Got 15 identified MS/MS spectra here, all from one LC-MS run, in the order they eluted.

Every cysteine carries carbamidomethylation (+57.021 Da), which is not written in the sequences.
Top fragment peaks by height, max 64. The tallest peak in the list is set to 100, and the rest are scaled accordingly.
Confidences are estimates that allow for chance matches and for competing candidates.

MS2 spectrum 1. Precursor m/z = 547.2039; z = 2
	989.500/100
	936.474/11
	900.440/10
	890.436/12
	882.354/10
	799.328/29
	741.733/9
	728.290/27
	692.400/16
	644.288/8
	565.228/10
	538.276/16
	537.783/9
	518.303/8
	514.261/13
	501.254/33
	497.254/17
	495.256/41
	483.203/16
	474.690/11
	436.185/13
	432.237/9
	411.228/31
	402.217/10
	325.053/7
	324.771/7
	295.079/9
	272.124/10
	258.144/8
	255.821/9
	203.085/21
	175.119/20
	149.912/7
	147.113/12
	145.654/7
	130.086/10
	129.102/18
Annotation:
147.11,y1+
436.19,y3+
565.23,y4+
728.29,y5+
799.33,y6+
295.08,b2+
129.10,y1-H2O+
130.09,y1-NH3+
258.14,y2-H2O+
Peptide matches:
1. M(ox)M(ox)AYECEK - 0.99
Chemical formula: C43H68N10O17S3 | Cleavages seen: 5 of 7

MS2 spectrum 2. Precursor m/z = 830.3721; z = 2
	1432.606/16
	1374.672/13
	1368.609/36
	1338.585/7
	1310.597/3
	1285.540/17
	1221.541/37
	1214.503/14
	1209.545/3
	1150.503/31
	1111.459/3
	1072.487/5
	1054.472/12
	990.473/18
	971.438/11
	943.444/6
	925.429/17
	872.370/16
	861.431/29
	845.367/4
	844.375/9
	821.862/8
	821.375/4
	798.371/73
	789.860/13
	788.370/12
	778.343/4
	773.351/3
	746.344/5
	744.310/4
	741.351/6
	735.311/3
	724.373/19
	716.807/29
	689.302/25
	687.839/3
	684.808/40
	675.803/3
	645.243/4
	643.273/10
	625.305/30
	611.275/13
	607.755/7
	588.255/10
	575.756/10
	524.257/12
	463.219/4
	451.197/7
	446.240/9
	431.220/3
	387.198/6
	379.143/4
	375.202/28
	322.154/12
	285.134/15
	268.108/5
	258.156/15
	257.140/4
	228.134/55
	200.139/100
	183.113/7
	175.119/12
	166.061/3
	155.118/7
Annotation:
175.12,y1+
322.15,y2+
451.20,y3+
588.26,y4+
689.30,y5+
788.37,y6+
925.43,y7+
463.22,y7++
1054.47,y8+
1214.50,y9+
607.76,y9++
1285.54,y10+
643.27,y10++
1432.61,y11+
716.81,y11++
773.35,y12++
228.13,b2+
375.20,b3+
446.24,b4+
735.31,b6+
872.37,b7+
971.44,b8+
1072.49,b9+
1209.55,b10+
1338.59,b11+
258.16,y2-CH4SO+
387.20,y3-CH4SO+
524.26,y4-CH4SO+
625.31,y5-CH4SO+
724.37,y6-CH4SO+
861.43,y7-CH4SO+
431.22,y7-CH4SO++
990.47,y8-CH4SO+
1150.50,y9-CH4SO+
575.76,y9-CH4SO++
1221.54,y10-CH4SO+
611.28,y10-CH4SO++
1368.61,y11-CH4SO+
684.81,y11-CH4SO++
741.35,y12-CH4SO++
200.14,a2+
844.38,a7+
943.44,a8+
1310.60,a11+
798.37,precursor-CH4SO++
821.86,precursor-NH3++
379.14,int FAC
Peptide matches:
1. NIFACEHVTHEM(ox)R - 0.99
Chemical formula: C69H106N22O22S2 | Cleavages seen: 12 of 12

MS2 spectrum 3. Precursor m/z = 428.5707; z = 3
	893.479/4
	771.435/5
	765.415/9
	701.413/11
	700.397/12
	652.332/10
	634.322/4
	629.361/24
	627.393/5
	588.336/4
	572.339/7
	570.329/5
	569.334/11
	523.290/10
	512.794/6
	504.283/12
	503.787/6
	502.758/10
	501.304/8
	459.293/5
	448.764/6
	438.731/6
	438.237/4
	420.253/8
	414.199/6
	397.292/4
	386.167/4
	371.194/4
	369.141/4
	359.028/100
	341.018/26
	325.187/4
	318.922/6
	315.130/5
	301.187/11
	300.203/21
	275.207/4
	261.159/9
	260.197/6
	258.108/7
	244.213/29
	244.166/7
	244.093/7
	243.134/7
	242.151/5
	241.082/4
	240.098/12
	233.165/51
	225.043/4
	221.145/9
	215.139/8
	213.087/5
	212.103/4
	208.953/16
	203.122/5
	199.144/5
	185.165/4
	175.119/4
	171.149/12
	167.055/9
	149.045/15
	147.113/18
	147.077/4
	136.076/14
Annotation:
147.11,y1+
244.17,y2+
301.19,y3+
501.30,y5+
572.34,y6+
629.36,y7+
700.40,y8+
771.44,y9+
199.14,b2+
242.15,y5-H2O++
171.15,a2+
Peptide matches:
1. VVAGDAAAGASLGPK - 0.99
Chemical formula: C55H94N16O19 | Cleavages seen: 9 of 14

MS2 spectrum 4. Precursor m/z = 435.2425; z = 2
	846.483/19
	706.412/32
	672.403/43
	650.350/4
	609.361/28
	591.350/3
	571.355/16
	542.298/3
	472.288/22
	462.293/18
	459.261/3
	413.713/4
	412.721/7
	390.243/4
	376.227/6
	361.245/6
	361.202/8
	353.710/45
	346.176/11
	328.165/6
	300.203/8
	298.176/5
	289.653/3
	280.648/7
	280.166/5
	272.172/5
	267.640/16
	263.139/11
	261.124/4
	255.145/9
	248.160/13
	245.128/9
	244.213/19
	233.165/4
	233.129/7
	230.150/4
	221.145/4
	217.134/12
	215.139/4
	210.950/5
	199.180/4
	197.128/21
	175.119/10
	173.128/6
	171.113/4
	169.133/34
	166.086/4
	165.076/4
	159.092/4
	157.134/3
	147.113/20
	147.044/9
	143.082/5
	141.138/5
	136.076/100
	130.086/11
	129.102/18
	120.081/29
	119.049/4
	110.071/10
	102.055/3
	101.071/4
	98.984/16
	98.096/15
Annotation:
147.11,y1+
248.16,y2+
361.25,y3+
462.29,y4+
609.36,y5+
706.41,y6+
353.71,y6++
261.12,b2+
129.10,y1-H2O+
130.09,y1-NH3+
230.15,y2-H2O+
591.35,y5-H2O+
233.13,a2+
197.13,int TL-H2O
215.14,int TL
217.13,int PF-CO
245.13,int PF
328.17,int PFT-H2O
346.18,int PFT
459.26,int PFTL
120.08,immonium F
136.08,immonium Y
Peptide matches:
1. YPFTLTK - 0.99
Chemical formula: C43H64N8O11 | Cleavages seen: 6 of 6

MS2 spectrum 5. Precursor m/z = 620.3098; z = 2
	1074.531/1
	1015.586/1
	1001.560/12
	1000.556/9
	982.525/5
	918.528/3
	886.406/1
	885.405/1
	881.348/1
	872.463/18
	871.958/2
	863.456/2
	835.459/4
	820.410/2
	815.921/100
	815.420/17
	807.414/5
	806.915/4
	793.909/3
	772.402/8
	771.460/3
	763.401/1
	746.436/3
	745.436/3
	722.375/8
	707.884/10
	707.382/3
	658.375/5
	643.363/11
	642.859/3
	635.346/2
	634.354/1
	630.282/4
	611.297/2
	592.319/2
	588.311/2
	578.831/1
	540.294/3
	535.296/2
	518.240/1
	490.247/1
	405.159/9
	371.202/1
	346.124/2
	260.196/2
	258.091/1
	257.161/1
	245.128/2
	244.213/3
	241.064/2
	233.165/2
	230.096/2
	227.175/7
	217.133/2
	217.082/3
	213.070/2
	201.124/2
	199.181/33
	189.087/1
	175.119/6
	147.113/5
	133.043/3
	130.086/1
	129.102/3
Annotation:
147.11,y1+
260.20,y2+
635.35,y5+
722.38,y6+
835.46,y7+
982.53,y8+
540.29,y9++
258.09,b2+
405.16,b3+
518.24,b4+
881.35,b7+
129.10,y1-H2O+
130.09,y1-NH3+
658.38,y6-CH4SO+
771.46,y7-CH4SO+
918.53,y8-CH4SO+
1015.59,y9-CH4SO+
133.04,a1+
230.10,a2+
490.25,a4+
588.31,precursor-CH4SO++
611.30,precursor-H2O++
Peptide matches:
1. CPFISM(ox)EVIK - 0.90
Chemical formula: C55H90N12O16S2 | Cleavages seen: 8 of 9

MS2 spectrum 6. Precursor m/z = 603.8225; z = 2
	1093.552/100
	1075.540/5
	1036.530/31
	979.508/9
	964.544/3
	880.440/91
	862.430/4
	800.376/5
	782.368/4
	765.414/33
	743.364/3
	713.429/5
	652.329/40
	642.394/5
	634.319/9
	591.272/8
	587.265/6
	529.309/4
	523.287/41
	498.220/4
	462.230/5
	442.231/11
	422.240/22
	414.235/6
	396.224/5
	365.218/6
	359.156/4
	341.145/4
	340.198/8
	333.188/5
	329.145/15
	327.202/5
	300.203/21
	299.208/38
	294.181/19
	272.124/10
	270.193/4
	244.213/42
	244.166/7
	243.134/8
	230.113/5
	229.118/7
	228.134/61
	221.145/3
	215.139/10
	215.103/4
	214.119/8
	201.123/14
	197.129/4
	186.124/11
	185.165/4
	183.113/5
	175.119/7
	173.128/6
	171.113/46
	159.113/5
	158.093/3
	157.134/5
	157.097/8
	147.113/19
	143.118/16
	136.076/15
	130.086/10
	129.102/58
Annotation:
147.11,y1+
294.18,y2+
365.22,y3+
422.24,y4+
523.29,y5+
652.33,y6+
765.41,y7+
880.44,y8+
979.51,y9+
1036.53,y10+
1093.55,y11+
171.11,b2+
228.13,b3+
327.20,b4+
442.23,b5+
129.10,y1-H2O+
130.09,y1-NH3+
634.32,y6-H2O+
862.43,y8-H2O+
1075.54,y11-H2O+
143.12,a2+
299.21,a4+
414.24,a5+
157.10,int GV
201.12,int DI-CO
214.12,int GGV
215.10,int VD
215.14,int IE-CO
229.12,int DI
230.11,int TGA
243.13,int IE
272.12,int GVD
329.15,int GGVD
359.16,int ETGA
Peptide matches:
1. IGGVDIETGAFK - 0.99
Chemical formula: C54H87N13O18 | Cleavages seen: 11 of 11

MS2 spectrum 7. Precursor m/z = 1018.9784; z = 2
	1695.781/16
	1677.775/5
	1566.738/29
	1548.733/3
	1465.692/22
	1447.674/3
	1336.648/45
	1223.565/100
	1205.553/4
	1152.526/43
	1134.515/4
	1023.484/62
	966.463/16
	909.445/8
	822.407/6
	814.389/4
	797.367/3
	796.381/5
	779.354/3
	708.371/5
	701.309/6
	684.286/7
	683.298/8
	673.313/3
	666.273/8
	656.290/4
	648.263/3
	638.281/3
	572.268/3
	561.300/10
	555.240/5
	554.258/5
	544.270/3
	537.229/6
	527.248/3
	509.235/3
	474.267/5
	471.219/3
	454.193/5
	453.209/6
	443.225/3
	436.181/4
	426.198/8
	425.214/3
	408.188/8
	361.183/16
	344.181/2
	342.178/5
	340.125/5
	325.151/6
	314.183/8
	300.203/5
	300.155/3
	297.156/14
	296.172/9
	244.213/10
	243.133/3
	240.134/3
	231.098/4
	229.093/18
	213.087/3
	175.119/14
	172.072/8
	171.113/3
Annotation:
175.12,y1+
361.18,y3+
474.27,y4+
561.30,y5+
708.37,y6+
822.41,y7+
909.45,y8+
966.46,y9+
1023.48,y10+
1152.53,y11+
1223.57,y12+
1336.65,y13+
1465.69,y14+
1566.74,y15+
1695.78,y16+
172.07,b2+
229.09,b3+
342.18,b4+
471.22,b5+
572.27,b6+
701.31,b7+
814.39,b8+
544.27,y5-NH3+
1134.52,y11-H2O+
1205.55,y12-H2O+
1447.67,y14-H2O+
1548.73,y15-H2O+
1677.78,y16-H2O+
325.15,b4-NH3+
453.21,b5-H2O+
454.19,b5-NH3+
554.26,b6-H2O+
555.24,b6-NH3+
683.30,b7-H2O+
684.29,b7-NH3+
796.38,b8-H2O+
797.37,b8-NH3+
314.18,a4+
443.23,a5+
673.31,a7+
171.11,int GL
213.09,int ET-H2O
231.10,int ET
243.13,int LE
300.16,int GLE
344.18,int LET
436.18,int SNFS
Peptide matches:
1. GNGLETEIAEGGSNFSIGER - 0.99
Chemical formula: C84H133N25O34 | Cleavages seen: 17 of 19

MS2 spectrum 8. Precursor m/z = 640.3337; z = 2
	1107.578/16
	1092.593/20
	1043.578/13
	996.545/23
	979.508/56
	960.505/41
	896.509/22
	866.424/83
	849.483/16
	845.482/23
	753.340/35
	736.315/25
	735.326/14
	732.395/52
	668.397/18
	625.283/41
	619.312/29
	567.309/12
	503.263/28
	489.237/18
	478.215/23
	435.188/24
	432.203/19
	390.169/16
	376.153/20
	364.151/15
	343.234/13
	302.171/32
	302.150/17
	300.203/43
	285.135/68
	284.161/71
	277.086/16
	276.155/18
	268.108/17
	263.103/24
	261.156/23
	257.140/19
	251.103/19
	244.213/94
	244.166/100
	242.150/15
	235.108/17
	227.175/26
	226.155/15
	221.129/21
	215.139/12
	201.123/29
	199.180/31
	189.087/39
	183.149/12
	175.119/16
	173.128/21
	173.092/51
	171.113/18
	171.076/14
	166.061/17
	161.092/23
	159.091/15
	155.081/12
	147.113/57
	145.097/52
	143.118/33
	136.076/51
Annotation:
147.11,y1+
244.17,y2+
343.23,y3+
619.31,y5+
732.40,y6+
845.48,y7+
960.51,y8+
1107.58,y9+
173.09,b2+
435.19,b4+
226.16,y2-H2O+
668.40,y6-CH4SO+
896.51,y8-CH4SO+
1043.58,y9-CH4SO+
155.08,b2-H2O+
302.15,b3-H2O+
145.10,a2+
364.15,int TFD
376.15,int M(ox)EV
390.17,int IM(ox)E
489.24,int DIIM(ox)
Peptide matches:
1. ATFDIIM(ox)EVPK - 0.99
Chemical formula: C58H94N12O18S | Cleavages seen: 8 of 10

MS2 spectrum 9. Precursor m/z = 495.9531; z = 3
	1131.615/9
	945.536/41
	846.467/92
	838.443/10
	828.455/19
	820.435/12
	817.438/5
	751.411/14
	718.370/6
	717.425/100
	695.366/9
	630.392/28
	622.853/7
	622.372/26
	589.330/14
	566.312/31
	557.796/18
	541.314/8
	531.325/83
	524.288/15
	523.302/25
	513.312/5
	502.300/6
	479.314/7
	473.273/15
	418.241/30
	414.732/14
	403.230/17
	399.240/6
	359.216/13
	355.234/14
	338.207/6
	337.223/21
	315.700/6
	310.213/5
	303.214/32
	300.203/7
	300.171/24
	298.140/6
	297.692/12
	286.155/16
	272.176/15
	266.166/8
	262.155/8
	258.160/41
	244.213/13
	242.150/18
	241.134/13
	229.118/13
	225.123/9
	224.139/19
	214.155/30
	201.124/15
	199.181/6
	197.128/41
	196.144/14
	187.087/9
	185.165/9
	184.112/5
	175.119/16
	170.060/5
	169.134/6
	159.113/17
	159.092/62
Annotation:
303.21,y2+
418.24,y3+
531.33,y4+
266.17,y4++
630.39,y5+
315.70,y5++
717.43,y6+
359.22,y6++
846.47,y7+
945.54,y8+
473.27,y8++
1131.62,y9+
566.31,y9++
622.85,y10++
242.15,b2+
355.23,b3+
541.31,b4+
513.31,y4-H2O+
828.46,y7-H2O+
414.73,y7-H2O++
557.80,y9-NH3++
224.14,b2-H2O+
225.12,b2-NH3+
337.22,b3-H2O+
338.21,b3-NH3+
523.30,b4-H2O+
524.29,b4-NH3+
622.37,b5-H2O+
751.41,b6-H2O+
838.44,b7-H2O+
214.16,a2+
201.12,int VE-CO
229.12,int VE
258.16,int WV-CO
272.18,int IW-CO
286.16,int WV
300.17,int IW
399.24,int IWV
159.09,immonium W
Peptide matches:
1. QLIWVESVIDRK - 0.99
Chemical formula: C68H112N18O19 | Cleavages seen: 9 of 11

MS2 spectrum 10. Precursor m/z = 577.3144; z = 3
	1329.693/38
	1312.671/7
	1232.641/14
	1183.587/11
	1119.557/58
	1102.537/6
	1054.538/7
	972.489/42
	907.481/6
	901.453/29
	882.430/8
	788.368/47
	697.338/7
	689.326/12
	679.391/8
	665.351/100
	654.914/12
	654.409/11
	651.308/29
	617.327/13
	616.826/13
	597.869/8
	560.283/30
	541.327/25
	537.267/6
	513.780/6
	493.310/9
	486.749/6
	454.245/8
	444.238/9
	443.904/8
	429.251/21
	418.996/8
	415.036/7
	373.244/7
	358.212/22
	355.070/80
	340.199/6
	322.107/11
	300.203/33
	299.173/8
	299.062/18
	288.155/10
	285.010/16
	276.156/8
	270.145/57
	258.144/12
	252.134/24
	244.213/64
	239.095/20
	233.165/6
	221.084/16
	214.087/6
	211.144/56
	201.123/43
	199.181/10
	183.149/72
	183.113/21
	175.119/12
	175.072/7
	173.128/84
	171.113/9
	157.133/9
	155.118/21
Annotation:
276.16,y2+
537.27,y4+
651.31,y5+
788.37,y6+
901.45,y7+
972.49,y8+
486.75,y8++
1119.56,y9+
560.28,y9++
1232.64,y10+
616.83,y10++
1329.69,y11+
665.35,y11++
201.12,b2+
288.16,b3+
258.14,y2-H2O+
1102.54,y9-NH3+
1312.67,y11-NH3+
183.11,b2-H2O+
270.15,b3-H2O+
173.13,a2+
175.07,int SS
183.15,int IP-CO
211.14,int IP
358.21,int PLF
429.25,int PLFA
679.39,int PLFALH
617.33,y10++ 13C
Peptide matches:
1. LSSIPLFALHNNFEK - 0.99
Chemical formula: C81H124N20O22 | Cleavages seen: 11 of 14

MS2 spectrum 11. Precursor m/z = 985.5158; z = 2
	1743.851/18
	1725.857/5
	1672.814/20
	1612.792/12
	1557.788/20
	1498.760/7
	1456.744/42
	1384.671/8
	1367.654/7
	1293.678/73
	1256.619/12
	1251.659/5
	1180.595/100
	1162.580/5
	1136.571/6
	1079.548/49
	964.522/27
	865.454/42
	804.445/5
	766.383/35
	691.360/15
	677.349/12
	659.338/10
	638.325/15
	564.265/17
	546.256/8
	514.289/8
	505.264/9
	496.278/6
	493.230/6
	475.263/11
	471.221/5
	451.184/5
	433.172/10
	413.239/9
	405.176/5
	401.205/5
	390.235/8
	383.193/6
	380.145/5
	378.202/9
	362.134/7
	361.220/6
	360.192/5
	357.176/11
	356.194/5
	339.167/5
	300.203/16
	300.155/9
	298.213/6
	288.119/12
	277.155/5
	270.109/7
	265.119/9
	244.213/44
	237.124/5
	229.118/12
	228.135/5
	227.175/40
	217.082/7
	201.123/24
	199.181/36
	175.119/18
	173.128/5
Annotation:
175.12,y1+
361.22,y3+
475.26,y4+
638.33,y5+
766.38,y6+
865.45,y7+
964.52,y8+
1079.55,y9+
1180.60,y10+
1293.68,y11+
1456.74,y12+
1557.79,y13+
1672.81,y14+
1743.85,y15+
227.18,b2+
298.21,b3+
413.24,b4+
514.29,b5+
677.35,b6+
1162.58,y10-H2O+
1725.86,y15-H2O+
496.28,b5-H2O+
659.34,b6-H2O+
199.18,a2+
217.08,int DT
228.14,int VQ
237.12,int TY-CO
265.12,int TY
270.11,int ADT-H2O
277.16,int YL
288.12,int ADT
300.16,int LAD
360.19,int TYL-H2O
362.13,int DTY-H2O
378.20,int TYL
380.15,int DTY
401.21,int LADT
451.18,int ADTY
493.23,int DTYL
Peptide matches:
1. LLADTYLTDVVQYNSVR - 0.99
Chemical formula: C88H140N22O29 | Cleavages seen: 14 of 16

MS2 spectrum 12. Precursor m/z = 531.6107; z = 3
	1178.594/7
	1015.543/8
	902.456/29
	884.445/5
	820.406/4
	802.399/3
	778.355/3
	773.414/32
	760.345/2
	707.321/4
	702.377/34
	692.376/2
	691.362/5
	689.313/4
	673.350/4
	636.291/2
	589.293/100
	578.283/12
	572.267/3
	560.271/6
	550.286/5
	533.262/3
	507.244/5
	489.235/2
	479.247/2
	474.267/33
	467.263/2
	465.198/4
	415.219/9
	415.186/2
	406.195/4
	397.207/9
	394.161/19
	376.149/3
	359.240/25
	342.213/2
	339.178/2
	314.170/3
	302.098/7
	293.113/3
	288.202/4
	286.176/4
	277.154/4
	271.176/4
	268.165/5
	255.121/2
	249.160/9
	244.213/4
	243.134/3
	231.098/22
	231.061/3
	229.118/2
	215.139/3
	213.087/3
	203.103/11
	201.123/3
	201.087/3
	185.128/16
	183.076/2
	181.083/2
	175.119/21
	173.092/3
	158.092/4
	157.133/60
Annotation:
175.12,y1+
288.20,y2+
359.24,y3+
474.27,y4+
589.29,y5+
702.38,y6+
773.41,y7+
902.46,y8+
1015.54,y9+
1178.59,y10+
185.13,b2+
286.18,b3+
415.22,b4+
578.28,b5+
691.36,b6+
820.41,b7+
158.09,y1-NH3+
271.18,y2-NH3+
342.21,y3-NH3+
572.27,y5-NH3+
884.45,y8-H2O+
268.17,b3-H2O+
397.21,b4-H2O+
560.27,b5-H2O+
673.35,b6-H2O+
802.40,b7-H2O+
157.13,a2+
550.29,a5+
173.09,int EA-CO
183.08,int EA-H2O
201.09,int EA
201.12,int ID-CO
203.10,int TE-CO
213.09,int TE-H2O
215.14,int IT
229.12,int ID
231.06,int DD
231.10,int TE
243.13,int IE
249.16,int YI-CO
277.15,int YI
293.11,int EY
302.10,int DDA
314.17,int IEA
376.15,int TEY-H2O
394.16,int TEY
406.20,int EYI
507.24,int ITEY
Peptide matches:
1. AITEYIEAIDDALR - 0.99
Chemical formula: C70H113N17O25 | Cleavages seen: 12 of 13

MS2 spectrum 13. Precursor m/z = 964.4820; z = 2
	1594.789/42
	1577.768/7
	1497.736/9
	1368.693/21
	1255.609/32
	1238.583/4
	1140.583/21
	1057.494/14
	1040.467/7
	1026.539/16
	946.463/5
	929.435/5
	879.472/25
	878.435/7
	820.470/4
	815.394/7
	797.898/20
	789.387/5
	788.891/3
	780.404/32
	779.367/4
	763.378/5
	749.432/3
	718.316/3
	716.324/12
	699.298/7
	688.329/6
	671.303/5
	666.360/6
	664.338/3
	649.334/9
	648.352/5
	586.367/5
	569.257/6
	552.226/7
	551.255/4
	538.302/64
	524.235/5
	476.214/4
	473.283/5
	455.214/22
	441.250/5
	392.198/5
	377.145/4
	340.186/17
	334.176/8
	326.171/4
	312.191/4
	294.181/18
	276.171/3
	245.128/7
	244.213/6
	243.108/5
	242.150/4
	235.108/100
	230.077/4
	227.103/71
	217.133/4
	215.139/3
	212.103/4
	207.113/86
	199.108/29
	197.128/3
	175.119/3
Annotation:
294.18,y2+
441.25,y3+
538.30,y4+
666.36,y5+
780.40,y6+
879.47,y7+
1026.54,y8+
1140.58,y9+
1255.61,y10+
1368.69,y11+
1497.74,y12+
1594.79,y13+
797.90,y13++
235.11,b2+
334.18,b3+
276.17,y2-H2O+
649.33,y5-NH3+
763.38,y6-NH3+
1238.58,y10-NH3+
1577.77,y13-NH3+
788.89,y13-H2O++
789.39,y13-NH3++
207.11,a2+
197.13,int VP
199.11,int PE-CO
217.13,int PF-CO
227.10,int PE
230.08,int DN
243.11,int NQ
245.13,int PF
326.17,int VPE
340.19,int PEI
377.15,int DNF
392.20,int PFF
455.21,int PEID
476.21,int DNFV
569.26,int PEIDN
716.32,int PEIDNF
Peptide matches:
1. SFVPEIDNFVNQPFFK - 0.99
Chemical formula: C93H130N20O25 | Cleavages seen: 13 of 15

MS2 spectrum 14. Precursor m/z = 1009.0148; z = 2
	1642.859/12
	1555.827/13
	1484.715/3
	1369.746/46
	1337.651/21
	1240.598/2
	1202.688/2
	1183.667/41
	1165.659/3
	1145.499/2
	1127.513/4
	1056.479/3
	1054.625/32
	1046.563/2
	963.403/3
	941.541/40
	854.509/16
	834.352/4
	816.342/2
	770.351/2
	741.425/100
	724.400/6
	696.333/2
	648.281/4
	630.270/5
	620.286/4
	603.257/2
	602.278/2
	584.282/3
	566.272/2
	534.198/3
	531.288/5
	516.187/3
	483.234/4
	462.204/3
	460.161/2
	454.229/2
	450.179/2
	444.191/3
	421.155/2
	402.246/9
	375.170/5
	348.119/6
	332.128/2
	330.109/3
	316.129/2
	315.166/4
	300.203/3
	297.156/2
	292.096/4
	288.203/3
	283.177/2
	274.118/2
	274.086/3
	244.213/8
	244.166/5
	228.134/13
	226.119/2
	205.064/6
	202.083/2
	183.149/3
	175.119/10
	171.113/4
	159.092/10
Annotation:
175.12,y1+
288.20,y2+
402.25,y3+
531.29,y4+
741.43,y6+
854.51,y7+
941.54,y8+
1054.63,y9+
1183.67,y10+
1369.75,y11+
1555.83,y12+
1642.86,y13+
171.11,b2+
228.13,b3+
375.17,b4+
462.20,b5+
648.28,b6+
963.40,b8+
724.40,y6-NH3+
1165.66,y10-H2O+
444.19,b5-H2O+
584.28,b6-CH4SO+
630.27,b6-H2O+
816.34,b7-H2O+
1145.50,b10-H2O+
620.29,a6+
205.06,int GM(ox)
274.09,int GM(ox)S-H2O
274.12,int SW
292.10,int GM(ox)S
316.13,int WE
421.16,int M(ox)SW
454.23,int PIEN
159.09,immonium W
Peptide matches:
1. AVGM(ox)SWWELSIPIENIR - 0.99
Chemical formula: C92H141N23O26S | Cleavages seen: 14 of 16

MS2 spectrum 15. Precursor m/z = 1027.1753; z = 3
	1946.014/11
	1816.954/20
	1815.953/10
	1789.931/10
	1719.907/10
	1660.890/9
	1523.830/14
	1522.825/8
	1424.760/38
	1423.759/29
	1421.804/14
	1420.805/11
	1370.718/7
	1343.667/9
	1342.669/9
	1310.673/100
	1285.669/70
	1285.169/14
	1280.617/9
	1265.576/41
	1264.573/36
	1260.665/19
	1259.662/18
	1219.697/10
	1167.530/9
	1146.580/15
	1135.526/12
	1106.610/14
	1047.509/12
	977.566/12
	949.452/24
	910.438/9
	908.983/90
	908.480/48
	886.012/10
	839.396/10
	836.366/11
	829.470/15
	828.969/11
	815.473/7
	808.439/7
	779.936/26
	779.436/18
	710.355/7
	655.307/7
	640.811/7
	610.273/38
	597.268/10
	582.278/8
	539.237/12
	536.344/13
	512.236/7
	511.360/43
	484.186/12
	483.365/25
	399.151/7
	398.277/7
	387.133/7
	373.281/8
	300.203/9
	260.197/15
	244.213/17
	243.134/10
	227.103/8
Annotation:
260.20,y2+
373.28,y3+
536.34,y4+
977.57,y8+
1106.61,y9+
1219.70,y10+
1815.95,y15+
908.48,y15++
539.24,b5+
610.27,b6+
836.37,b8+
949.45,b9+
1135.53,b10+
1264.57,b11+
582.28,a6+
387.13,int PCE
484.19,int EPPC
597.27,int PPCEL
655.31,int PEIWE
710.36,int PPCELL
908.98,y15++ 13C
1265.58,b11+ 13C
1816.95,y15+ 13C
Peptide matches:
1. GTGHWAPEIWEPPCELLEAEQIYLLK - 0.90
Chemical formula: C143H211N33O41S | Cleavages seen: 12 of 25

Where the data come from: The sample is from Entamoeba histolytica HM-1:IMSS. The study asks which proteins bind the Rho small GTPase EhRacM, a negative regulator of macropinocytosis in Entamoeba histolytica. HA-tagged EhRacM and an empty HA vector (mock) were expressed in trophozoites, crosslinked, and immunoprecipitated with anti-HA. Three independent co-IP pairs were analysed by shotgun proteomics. Recorded for this sample: strain: HM-1:IMSS; material: trophozoites; genotype: empty vector (pEhEx-HA mock); treatment: DSP crosslinking; medium: BIS medium; extract: anti-HA co-immunoprecipitation eluate. Digest: trypsin. MS used: Orbitrap Fusion Lumos.